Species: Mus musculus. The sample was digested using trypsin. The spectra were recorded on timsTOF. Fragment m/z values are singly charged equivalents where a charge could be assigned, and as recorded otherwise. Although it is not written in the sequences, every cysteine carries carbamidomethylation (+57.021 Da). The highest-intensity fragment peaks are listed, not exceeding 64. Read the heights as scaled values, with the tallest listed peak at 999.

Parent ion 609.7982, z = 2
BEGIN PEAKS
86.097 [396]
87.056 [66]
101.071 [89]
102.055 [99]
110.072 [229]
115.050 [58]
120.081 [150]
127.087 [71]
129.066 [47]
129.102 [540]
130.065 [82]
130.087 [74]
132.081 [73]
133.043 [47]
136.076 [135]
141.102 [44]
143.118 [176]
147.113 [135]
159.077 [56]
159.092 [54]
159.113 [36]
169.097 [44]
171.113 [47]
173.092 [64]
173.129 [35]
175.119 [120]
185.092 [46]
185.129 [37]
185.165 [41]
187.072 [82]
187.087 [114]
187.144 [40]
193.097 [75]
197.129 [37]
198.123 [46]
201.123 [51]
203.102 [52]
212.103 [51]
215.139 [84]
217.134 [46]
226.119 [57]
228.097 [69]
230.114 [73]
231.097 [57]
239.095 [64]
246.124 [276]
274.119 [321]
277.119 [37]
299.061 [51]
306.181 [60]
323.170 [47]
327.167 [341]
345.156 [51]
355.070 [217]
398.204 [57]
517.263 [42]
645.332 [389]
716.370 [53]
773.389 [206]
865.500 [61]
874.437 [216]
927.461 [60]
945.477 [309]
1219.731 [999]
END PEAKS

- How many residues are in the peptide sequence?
  Residue count: 12.

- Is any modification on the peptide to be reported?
  No, none to report.

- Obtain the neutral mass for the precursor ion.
  Using (m/z − 1.00728) × 2, the mass is 1217.582 Da.

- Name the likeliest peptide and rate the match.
  SWATGAPSTANR
Probability correct: 0.99
Also possible: -

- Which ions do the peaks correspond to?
  imm N = 87.056, imm W = 159.092, y1 = 175.119, int. ATG-H2O = 212.103, int. GAP = 226.119, int. ATG = 230.114, a2 = 246.124, b2 = 274.119, y6^2+ = 323.170, int. TGAP = 327.167, b3 = 345.156, y6 = 645.332, y7 = 716.370, y8 = 773.389, y9 = 874.437, y10-H2O = 927.461, y10 = 945.477

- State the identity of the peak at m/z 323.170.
  Identity of m/z 323.170: y6^2+ - the last 6 residues (PSTANR), charge 2+.

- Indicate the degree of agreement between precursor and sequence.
  The m/z should be 609.7967 in theory, so the error is +2.4 ppm.